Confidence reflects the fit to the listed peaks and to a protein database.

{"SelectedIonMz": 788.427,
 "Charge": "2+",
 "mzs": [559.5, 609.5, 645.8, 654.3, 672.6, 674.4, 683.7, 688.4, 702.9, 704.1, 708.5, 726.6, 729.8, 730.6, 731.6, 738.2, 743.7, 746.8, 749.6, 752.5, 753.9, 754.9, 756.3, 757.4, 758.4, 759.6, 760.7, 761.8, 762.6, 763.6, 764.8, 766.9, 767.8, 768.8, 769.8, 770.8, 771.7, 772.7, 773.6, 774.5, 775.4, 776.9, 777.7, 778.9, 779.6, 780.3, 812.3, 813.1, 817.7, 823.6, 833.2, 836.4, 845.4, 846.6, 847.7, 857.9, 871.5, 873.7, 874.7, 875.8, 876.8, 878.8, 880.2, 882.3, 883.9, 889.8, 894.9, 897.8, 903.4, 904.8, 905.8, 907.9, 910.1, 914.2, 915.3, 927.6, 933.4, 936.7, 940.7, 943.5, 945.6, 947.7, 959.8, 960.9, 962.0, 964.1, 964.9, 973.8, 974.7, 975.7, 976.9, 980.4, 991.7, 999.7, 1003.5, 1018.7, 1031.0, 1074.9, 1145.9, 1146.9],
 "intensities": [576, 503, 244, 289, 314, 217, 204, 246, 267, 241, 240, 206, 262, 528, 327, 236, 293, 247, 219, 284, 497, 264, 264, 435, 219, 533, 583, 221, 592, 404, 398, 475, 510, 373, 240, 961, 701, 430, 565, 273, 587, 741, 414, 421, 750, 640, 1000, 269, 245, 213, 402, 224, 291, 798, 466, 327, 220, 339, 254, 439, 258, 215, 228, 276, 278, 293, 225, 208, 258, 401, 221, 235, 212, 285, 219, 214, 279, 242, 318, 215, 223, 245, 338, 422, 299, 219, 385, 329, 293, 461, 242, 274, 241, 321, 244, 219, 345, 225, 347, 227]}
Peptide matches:
1) AM[Oxidation]VLDALSSLGQGAVK: 90%
Modifications: oxidation on M2; Intensity explained: 16%; Bonds covered: 7 of 15; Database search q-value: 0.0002; Neutral mass: 1574.839 Da; Residues the ladder does not order: A1-L4, G11-K16
Peak labels: 559.5 y6, 672.6 y7, 759.6 y8, 846.6 y9, 959.8 y10, 1031.0 y11, 1145.9 y12, 730.6 b7, 779.6 precursor-H2O++, 731.6 b7 M+1, 847.7 y9 M+1, 1146.9 y12 M+1

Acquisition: Sample: Selaginella moellendorffii. Conditions of this sample: run type: fraction series; material: green tissue; extract: native protein extract, size exclusion chromatography; fraction: SEC fraction 23. Cleaved with trypsin. MS instrument: Orbitrap Fusion Lumos. The fragment scans are low resolution (about ±0.5 m/z).